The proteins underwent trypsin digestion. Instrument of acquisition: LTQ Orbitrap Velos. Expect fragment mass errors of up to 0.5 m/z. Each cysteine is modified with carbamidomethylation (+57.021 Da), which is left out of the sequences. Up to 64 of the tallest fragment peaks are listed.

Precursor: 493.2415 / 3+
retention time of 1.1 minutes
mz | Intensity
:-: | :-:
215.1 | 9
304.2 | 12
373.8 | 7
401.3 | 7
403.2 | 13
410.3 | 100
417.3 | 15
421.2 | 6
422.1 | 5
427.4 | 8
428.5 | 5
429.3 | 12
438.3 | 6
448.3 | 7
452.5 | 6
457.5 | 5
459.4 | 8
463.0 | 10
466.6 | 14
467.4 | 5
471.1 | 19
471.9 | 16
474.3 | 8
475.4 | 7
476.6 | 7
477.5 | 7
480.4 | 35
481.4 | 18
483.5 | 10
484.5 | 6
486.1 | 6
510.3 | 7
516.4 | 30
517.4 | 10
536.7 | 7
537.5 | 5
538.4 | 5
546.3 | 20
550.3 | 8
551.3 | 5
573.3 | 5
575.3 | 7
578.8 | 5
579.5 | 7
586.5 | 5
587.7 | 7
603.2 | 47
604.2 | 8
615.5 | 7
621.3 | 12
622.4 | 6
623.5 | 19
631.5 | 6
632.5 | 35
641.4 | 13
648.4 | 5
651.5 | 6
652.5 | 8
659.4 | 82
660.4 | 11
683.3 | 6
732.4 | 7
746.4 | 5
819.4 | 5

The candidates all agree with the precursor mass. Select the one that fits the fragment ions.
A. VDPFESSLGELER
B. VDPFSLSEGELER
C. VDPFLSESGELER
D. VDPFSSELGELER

Final answer: B, VDPFSLSEGELER.

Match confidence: confident
Matched peaks: 304.2 = y_2 | 417.3 = y_3 | 603.2 = y_5 | 732.4 = y_6 | 819.4 = y_7 | 410.3 = y_7²⁺ | 510.3 = y_9²⁺ | 632.5 = y_11²⁺ | 215.1 = b_2 | 659.4 = b_6 | 746.4 = b_7 | 652.5 = b_12²⁺ | 623.5 = y_11-H2O²⁺ | 429.3 = b_8-H2O²⁺ | 466.6 = b_9²⁺ or y_8²⁺ | 546.3 = y_4 or b_5 | 604.2 = y_5 isotope | 660.4 = b_6 isotope